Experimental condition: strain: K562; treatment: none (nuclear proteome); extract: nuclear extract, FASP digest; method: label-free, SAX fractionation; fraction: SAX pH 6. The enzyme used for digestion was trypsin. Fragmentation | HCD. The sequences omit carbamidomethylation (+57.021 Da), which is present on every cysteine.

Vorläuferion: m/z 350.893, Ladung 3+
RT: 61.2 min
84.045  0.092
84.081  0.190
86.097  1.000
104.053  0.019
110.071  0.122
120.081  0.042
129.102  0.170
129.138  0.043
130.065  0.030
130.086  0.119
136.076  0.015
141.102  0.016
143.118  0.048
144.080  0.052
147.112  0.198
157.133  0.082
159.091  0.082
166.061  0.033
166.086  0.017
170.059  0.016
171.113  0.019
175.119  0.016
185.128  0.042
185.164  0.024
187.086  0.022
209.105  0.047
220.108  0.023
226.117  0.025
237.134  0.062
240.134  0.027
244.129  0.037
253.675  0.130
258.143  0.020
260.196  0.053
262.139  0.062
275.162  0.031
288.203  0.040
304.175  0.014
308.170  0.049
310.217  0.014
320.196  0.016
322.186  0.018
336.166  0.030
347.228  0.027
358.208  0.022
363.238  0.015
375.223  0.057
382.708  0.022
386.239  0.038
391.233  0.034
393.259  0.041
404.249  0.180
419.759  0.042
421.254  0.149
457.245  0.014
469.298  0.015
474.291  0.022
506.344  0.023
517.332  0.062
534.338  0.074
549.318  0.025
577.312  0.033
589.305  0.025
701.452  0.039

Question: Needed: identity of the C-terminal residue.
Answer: It is lysine (K).

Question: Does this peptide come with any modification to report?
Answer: None.

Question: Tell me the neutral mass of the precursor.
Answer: The value is 1049.657 Da, the product of (m/z − 1.00728) and 3.

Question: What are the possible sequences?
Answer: LVHAIIGSLK (near certain, 99%)

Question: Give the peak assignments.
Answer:
84.081 imm. K-NH3
86.097 imm. L/I
110.071 imm. H
129.102 y1-H2O
130.086 y1-NH3
143.118 internal-IG-CO
147.112 y1
157.133 internal-AI-CO
171.113 internal-IG
185.128 internal-AI
185.164 a2
209.105 internal-HA
237.134 internal-VH
240.134 internal-IGS-H2O
258.143 internal-IGS
260.196 y2
308.170 internal-VHA
322.186 internal-HAI
347.228 y3
386.239 y4-H2O
393.259 a4
404.249 y4
419.759 y8++
421.254 b4
469.298 y9++
506.344 a5
517.332 y5
534.338 b5
701.452 y7

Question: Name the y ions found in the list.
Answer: y1, y2, y3, y4, y5, y7, y8 and y9.

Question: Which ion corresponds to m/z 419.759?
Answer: That peak, m/z 419.759, is y8++: the last 8 residues (HAIIGSLK), charge 2+.

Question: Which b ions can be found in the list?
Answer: b4 and b5.

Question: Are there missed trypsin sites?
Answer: Zero missed sites.